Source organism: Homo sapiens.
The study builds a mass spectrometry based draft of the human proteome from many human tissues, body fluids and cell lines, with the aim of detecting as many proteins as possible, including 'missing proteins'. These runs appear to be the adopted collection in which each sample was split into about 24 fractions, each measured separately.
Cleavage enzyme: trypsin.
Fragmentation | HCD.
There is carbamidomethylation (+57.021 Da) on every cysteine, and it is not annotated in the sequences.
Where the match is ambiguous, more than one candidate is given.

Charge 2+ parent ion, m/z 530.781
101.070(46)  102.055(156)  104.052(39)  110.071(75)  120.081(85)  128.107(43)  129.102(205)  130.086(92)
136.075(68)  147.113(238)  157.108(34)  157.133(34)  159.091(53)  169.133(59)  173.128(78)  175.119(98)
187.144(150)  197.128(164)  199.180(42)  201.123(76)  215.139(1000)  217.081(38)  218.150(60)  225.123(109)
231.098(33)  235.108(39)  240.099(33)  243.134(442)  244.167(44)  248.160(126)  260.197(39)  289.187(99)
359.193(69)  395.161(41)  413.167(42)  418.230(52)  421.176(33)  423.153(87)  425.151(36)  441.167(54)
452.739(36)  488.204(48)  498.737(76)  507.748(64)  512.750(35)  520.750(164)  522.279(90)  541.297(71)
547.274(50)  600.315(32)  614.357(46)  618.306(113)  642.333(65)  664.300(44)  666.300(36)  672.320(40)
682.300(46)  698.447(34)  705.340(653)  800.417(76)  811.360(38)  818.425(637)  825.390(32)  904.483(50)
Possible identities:
1. [Acetyl]-SLLSAEEAAK (0.99)
Mods: acetylation on the N-terminus
Explained intensity: 59%
Protein match: Staphylococcal nuclease domain-containing protein 1 (SND1, Q7KZF4)
Position in protein: 642-651
Protein's organism: Homo sapiens
Order taken from the database: S1-L2
Marked peaks: 147.113: y1, 218.150: y2, 289.187: y3, 418.230: y4, 547.274: y5, 618.306: y6, 705.340: y7, 818.425: y8, 243.134: b2, 129.102: y1-H2O, 130.086: y1-NH3, 201.123: y2-NH3, 800.417: y8-H2O, 225.123: b2-H2O, 102.055: a1, 215.139: a2